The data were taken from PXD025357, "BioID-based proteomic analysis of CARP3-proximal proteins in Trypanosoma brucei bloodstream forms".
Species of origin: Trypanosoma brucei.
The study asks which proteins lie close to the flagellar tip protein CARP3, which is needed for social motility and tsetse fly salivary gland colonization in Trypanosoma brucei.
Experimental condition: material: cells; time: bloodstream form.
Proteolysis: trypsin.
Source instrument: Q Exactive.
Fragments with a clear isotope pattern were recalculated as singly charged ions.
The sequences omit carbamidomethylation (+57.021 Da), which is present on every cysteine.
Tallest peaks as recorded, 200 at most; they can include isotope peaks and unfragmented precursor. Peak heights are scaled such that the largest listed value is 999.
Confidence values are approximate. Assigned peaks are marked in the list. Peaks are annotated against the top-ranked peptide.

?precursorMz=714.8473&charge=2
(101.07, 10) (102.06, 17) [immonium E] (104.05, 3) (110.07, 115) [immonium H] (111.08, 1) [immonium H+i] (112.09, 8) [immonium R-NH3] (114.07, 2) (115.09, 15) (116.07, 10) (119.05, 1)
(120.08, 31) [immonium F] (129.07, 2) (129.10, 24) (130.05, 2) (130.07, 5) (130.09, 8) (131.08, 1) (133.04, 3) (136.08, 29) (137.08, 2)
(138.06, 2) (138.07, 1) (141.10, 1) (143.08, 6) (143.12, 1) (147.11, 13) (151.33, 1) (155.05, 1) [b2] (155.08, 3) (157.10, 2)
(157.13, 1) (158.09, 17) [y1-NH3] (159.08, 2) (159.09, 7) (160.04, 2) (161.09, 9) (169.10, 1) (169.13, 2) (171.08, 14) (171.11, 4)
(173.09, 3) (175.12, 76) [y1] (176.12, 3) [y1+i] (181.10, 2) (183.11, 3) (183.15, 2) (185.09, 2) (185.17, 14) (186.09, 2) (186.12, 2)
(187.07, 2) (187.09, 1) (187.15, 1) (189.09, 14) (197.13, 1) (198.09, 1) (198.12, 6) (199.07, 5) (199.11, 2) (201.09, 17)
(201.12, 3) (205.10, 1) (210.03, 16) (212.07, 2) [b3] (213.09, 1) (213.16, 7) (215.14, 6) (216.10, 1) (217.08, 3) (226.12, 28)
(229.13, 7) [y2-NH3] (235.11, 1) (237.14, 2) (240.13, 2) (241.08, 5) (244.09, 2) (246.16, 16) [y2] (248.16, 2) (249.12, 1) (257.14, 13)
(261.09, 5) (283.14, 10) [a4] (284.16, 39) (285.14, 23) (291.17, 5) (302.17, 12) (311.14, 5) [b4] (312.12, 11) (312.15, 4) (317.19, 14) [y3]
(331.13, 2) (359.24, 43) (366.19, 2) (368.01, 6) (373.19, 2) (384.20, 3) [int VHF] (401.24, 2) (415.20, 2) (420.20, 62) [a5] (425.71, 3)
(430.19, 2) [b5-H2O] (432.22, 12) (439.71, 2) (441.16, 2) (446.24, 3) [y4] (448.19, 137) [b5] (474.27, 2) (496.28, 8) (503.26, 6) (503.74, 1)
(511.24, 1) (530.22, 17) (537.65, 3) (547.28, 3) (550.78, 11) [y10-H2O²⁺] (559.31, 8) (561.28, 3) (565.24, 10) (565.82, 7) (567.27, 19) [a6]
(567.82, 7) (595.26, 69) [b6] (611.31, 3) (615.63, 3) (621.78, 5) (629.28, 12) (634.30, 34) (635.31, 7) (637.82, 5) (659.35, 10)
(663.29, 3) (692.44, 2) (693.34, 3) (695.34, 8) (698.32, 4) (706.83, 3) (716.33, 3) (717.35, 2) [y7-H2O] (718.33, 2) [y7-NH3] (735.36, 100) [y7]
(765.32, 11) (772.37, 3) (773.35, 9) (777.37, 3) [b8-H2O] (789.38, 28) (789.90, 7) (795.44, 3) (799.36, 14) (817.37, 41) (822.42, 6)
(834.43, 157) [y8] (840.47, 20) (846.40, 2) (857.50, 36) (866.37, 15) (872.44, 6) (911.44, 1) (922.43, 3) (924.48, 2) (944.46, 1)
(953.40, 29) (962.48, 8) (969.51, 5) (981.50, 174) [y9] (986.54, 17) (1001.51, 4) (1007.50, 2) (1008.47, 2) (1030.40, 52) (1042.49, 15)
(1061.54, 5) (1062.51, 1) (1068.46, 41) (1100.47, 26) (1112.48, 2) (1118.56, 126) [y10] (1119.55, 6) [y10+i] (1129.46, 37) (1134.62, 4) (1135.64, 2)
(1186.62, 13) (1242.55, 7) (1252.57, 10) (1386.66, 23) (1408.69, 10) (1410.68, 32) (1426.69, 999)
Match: GN[Ammonia-loss]GVHFVTSTEAAR 70%
Observed mass: 1427.680 Da